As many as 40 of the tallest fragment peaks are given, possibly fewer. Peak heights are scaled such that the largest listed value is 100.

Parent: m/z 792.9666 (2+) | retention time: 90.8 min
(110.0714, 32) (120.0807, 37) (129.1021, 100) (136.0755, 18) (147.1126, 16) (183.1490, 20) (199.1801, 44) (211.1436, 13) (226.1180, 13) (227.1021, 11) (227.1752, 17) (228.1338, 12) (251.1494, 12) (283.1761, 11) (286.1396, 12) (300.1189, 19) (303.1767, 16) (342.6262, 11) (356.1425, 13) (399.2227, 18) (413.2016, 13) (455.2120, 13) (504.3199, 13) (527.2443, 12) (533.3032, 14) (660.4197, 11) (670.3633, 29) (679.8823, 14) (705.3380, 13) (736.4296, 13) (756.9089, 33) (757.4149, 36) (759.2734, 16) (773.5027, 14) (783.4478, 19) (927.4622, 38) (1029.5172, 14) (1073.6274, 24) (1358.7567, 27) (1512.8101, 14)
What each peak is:
  147.1126 y1
  504.3199 y4
  660.4197 y5
  773.5027 y6
  1073.6274 y8
  1358.7567 y11
  679.8823 y11 2+
  736.4296 y12 2+
  227.1752 b2
  399.2227 b4
  129.1021 y1-H2O
  199.1801 a2
  286.1396 int(LGD)
  120.0807 imm(F)
Proposed peptide: LLGDINWLRPFLK
Match confidence: 0.99
Lower-ranked matches: none found
Modified residues: none | Elemental formula: C77H121N19O17 | Calculated mass: 1583.9188 Da | Share of listed intensity explained: 44% | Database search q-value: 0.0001 | Neutral mass: 1583.919 Da

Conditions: The sample was obtained from Mus musculus. Experimental condition: strain: NRAS-mutated mouse melanoma cells; material: cultured melanoma cells; medium: HAM F-12 with 10% fetal bovine serum; extract: anti-ARAF immunoprecipitation, on-bead tryptic digest. Digestion enzyme: trypsin. Fragmentation was carried out by HCD, with Q Exactive HF-X as the instrument.